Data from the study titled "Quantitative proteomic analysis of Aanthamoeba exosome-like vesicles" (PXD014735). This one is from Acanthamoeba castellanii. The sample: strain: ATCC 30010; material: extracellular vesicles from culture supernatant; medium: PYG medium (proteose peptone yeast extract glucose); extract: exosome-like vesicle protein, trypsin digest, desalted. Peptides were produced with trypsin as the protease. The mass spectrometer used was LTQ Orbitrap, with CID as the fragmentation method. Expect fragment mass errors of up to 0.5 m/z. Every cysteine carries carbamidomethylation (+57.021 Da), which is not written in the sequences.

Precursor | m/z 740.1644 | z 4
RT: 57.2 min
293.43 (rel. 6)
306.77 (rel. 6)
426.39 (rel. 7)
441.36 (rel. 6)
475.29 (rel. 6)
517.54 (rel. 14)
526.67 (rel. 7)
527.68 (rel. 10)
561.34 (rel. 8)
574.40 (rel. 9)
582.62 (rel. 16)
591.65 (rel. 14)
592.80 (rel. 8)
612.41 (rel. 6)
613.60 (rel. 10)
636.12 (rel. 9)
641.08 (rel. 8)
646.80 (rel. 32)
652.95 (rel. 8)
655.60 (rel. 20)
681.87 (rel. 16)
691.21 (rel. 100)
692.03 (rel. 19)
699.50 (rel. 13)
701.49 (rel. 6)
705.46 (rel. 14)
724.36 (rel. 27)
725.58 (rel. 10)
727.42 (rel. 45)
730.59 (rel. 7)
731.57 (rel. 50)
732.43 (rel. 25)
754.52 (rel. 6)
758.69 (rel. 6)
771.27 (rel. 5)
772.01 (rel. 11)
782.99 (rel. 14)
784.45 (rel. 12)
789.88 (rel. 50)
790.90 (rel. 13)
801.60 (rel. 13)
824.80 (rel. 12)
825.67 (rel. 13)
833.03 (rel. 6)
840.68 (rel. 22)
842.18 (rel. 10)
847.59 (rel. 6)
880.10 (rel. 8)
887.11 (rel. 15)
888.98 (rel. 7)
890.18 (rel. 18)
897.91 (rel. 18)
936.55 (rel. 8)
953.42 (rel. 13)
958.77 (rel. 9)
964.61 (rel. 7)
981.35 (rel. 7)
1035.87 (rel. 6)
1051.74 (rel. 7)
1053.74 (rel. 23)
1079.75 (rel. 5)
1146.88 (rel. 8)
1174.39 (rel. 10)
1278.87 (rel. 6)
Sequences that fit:
  EIDRPAAQVALNWLAQKPGVTSPLVGAR: confident
Mods: none
Molecular formula: C132H217N39O38
Intensity explained: 36%
Cleavages seen: 11 of 27
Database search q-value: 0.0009
Matched peaks: y6 = 612.41, y7 = 699.50, y11 = 1053.74, y11++ = 527.68, y12++ = 591.65, y13++ = 655.60, y14++ = 691.21, y16++ = 840.68, y17++ = 897.91, y23++ = 1174.39, b10 = 1051.74, b14++ = 789.88, b17++ = 953.42, b20++ = 1079.75, b22+++ = 782.99, b16-H2O++ or b25-H2O+++ = 880.10